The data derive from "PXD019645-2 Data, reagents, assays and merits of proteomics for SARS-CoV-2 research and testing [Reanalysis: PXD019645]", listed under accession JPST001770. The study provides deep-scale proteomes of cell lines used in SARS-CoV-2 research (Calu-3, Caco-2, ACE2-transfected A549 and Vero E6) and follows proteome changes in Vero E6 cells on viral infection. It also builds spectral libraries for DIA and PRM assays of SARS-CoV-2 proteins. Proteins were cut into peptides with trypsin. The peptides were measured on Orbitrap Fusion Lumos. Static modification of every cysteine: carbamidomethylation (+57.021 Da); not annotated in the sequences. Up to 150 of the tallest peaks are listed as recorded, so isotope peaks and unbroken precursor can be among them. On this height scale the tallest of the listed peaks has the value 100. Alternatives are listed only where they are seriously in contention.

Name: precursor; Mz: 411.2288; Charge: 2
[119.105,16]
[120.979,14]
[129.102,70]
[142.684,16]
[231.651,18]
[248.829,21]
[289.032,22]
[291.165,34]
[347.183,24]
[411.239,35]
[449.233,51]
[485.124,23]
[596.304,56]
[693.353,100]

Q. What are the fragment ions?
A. 693.353 = y7, 129.102 = y1-H2O, 596.304 = y6, 449.233 = y5, 291.165 = y3, 347.183 = y7++

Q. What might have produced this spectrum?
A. KPFSASGK
ID confidence: almost certain

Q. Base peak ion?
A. At m/z 693.353: y7, corresponding to the last 7 residues (PFSASGK), charge 1+.

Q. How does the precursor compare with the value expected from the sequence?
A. The error is -1.5 ppm relative to the theoretical m/z of 411.2294.

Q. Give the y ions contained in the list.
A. y3, y5, y6 and y7.